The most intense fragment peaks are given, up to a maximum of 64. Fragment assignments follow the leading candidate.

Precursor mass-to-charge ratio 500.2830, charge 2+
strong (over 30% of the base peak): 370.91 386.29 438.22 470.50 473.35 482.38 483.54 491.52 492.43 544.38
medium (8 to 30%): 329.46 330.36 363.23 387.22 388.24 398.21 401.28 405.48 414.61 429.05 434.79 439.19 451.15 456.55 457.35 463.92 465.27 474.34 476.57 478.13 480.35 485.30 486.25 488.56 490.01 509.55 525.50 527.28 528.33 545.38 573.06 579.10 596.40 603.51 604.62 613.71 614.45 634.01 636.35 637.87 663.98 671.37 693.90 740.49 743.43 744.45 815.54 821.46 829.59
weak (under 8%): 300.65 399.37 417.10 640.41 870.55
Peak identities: y4 (386.29) | y5 +S (473.35) | y6 +A (544.38) | y8 +SL (744.45) | y9 +A (815.54) | b7 (614.45) | b8 +G (671.37) | y7-NH3 (640.41) | b7-H2O (596.40) | y3 or y7++ (329.46) | b6 or y6-NH3 (527.28) | parent-H2O++ (491.52) | y4 M+1 (387.22) | y5 M+1 (474.34) | y6 M+1 (545.38)
Peptide: ALASLASGPGR - almost certain
PTMs: none
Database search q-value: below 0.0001
Measured neutral mass: 998.551 Da

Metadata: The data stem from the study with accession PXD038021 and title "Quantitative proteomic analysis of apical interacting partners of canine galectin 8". The specimen is from Canis lupus familiaris. Sample conditions: treatment: GST-galectin 8 pull-down; extract: apical biotinylation and two-step affinity purification. Cleaved with trypsin. The mass spectrometer used was LTQ Orbitrap Elite, with CID as the fragmentation method. Fragment m/z values are accurate only to about 0.5.